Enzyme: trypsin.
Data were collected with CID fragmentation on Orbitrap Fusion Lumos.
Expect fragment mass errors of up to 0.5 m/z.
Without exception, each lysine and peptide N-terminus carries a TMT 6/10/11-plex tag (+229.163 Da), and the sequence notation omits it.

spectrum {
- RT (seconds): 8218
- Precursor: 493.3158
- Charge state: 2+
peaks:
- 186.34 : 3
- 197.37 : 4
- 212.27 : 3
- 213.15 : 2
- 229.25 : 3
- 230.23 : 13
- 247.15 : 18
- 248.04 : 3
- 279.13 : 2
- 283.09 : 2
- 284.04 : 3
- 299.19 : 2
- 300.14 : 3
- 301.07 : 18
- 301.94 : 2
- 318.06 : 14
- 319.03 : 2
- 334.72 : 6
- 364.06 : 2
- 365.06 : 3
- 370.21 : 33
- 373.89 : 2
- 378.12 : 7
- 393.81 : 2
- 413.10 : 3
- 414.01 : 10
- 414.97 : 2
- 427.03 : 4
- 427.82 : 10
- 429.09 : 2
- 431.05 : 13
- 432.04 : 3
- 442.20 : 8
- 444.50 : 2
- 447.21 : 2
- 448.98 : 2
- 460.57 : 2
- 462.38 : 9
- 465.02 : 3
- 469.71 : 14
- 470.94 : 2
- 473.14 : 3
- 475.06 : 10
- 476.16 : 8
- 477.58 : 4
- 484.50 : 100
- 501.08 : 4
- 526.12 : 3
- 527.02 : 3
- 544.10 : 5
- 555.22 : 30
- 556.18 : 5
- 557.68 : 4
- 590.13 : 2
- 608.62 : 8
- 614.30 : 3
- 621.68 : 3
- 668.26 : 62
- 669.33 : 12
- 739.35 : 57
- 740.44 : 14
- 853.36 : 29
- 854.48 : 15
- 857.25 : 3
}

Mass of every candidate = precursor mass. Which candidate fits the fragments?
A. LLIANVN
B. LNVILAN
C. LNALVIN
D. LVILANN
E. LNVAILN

D, that is, LVILANN.

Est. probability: 0.98
Peak annotations:
mz,ion
318.06,y3
413.10,y4-H2O
414.01,y4-NH3
414.97,y4-NH3 isotope
431.05,y4
432.04,y4 isotope
442.20,b2
484.50,precursor-H2O++
526.12,y5-H2O
544.10,y5
555.22,b3
556.18,b3 isotope
668.26,b4
669.33,b4 isotope
739.35,b5
740.44,b5 isotope
853.36,b6
854.48,b6 isotope